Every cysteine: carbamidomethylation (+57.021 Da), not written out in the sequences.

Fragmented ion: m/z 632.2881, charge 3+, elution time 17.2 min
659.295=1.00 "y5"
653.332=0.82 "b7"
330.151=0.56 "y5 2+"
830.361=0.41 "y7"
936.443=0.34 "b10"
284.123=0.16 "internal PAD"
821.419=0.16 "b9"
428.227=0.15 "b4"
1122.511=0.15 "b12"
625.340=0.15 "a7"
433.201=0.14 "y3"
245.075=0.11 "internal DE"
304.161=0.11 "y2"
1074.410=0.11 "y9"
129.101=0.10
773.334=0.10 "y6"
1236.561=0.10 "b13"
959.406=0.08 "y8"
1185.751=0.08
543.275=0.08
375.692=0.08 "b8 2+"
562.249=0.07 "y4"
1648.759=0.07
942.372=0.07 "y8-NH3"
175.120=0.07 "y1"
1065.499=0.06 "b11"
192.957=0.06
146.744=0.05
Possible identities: {"DGVRPGAPADEGNPEEER": 0.99}
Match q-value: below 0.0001
Observed mass: 1893.842 Da
Residues whose order the peaks leave open: D1-R4, P5-A7

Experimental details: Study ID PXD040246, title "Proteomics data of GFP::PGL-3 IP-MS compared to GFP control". Origin (species): Caenorhabditis elegans. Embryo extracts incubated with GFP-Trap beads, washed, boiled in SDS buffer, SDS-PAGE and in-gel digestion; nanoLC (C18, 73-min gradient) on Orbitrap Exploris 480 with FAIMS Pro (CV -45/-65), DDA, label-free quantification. The digesting enzyme was trypsin. Spectra were recorded on Orbitrap Exploris 480 using HCD fragmentation.